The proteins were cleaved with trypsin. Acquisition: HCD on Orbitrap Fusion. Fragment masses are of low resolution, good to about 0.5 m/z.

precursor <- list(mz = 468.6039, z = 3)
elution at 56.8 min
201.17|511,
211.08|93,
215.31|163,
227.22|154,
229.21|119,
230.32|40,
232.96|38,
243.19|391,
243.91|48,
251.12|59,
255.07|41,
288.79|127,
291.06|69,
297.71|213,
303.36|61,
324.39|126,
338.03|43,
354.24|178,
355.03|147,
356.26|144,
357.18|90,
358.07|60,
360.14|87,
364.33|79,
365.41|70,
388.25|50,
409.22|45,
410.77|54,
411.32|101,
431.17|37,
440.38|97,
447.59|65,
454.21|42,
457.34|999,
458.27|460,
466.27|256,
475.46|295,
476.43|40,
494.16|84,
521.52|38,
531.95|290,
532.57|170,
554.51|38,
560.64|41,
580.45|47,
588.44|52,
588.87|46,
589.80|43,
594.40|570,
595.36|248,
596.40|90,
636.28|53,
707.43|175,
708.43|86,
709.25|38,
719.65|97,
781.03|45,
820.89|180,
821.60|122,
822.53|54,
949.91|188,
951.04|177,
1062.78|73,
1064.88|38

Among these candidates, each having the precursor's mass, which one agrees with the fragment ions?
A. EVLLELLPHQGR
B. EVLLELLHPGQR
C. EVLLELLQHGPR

It's B: EVLLELLHPGQR. b and y ion matches: 13 for A, 15 for B and 13 for C.

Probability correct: 99%
Peak annotations:
201.17 → a2
229.21 → b2
297.71 → y5++
303.36 → y2
354.24 → y6++
360.14 → y3
410.77 → y7++
440.38 → y4-NH3
457.34 → y4
475.46 → y8++
531.95 → y9++
588.44 → y10++
594.40 → y5
595.36 → y5 M+1
707.43 → y6
708.43 → y6 M+1
1062.78 → y9